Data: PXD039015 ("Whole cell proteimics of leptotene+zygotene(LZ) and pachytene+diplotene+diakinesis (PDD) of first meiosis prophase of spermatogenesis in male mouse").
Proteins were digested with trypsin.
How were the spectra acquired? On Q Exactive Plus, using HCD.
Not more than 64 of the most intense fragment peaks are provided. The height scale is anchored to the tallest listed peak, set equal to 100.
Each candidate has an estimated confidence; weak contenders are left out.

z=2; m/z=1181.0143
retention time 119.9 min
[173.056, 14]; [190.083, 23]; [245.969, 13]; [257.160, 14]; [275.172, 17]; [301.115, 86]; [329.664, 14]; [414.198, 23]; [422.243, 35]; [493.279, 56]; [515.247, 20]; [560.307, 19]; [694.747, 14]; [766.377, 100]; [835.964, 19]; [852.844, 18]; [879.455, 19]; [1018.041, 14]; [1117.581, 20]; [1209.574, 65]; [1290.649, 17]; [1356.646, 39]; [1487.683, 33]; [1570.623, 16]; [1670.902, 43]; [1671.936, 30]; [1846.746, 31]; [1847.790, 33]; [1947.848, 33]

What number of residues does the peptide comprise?
Number of residues: 21.

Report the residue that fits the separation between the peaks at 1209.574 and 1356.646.
For a gap of 147.072, the match is phenylalanine (F), with residue mass 147.068.

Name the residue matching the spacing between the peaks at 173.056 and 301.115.
Between the peaks lies a gap of 128.059, matching glutamine (Q), for which the residue mass is 128.059.

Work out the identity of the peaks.
173.056 b2; 257.160 y2-H2O; 275.172 y2; 301.115 b3; 414.198 b4; 422.243 y3; 493.279 y4; 515.247 b5; 766.377 y7; 879.455 y8; 1209.574 y11; 1356.646 y12; 1487.683 y13; 1947.848 y17

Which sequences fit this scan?
DGQLTDDEMFSNEIGSEAFQK
Confidence: secure

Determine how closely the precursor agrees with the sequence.
The theoretical value, m/z 1181.0130, yields a relative error of +1.1 ppm.

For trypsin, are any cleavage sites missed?
Missed cleavages: none.

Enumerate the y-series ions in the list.
y2, y3, y4, y7, y8, y11, y12, y13 and y17.